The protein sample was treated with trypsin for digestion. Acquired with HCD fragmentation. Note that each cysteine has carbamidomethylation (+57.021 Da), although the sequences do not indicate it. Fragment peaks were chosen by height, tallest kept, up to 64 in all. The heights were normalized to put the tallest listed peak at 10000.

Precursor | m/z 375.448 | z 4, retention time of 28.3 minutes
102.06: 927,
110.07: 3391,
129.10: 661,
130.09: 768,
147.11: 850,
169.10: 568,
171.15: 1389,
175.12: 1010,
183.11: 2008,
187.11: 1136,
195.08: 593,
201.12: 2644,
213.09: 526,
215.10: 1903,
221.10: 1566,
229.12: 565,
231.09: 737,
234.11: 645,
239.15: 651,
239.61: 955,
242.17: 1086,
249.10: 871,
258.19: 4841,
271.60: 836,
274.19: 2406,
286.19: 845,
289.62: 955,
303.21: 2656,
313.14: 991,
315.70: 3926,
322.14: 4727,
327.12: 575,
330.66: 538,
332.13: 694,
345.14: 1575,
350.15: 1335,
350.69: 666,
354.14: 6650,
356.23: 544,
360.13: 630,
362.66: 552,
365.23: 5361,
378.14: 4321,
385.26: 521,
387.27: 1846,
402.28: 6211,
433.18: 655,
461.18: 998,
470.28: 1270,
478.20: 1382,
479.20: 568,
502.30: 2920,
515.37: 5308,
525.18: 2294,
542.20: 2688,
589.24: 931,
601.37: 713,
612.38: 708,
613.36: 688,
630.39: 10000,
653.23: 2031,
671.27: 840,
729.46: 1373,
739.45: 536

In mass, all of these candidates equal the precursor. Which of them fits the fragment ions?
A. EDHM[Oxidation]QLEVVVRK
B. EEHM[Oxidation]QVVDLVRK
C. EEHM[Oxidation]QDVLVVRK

B: EEHM[Oxidation]QVVDLVRK.

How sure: confident, 99%
Annotation:
147.11 y1+
303.21 y2+
402.28 y3+
515.37 y4+
258.19 y4++
630.39 y5+
315.70 y5++
729.46 y6+
365.23 y6++
129.10 y1-H2O+
130.09 y1-NH3+
286.19 y2-NH3+
385.26 y3-NH3+
612.38 y5-H2O+
613.36 y5-NH3+
356.23 y6-H2O++
470.28 y8-NH3++
378.14 b3-H2O+
525.18 b4-H2O+
653.23 b5-H2O+
327.12 b5-H2O++
102.06 a1+
187.11 VD-CO internal
201.12 DL-CO internal
215.10 VD internal
229.12 DL internal
542.20 EHM[Oxidation]Q internal
110.07 imm H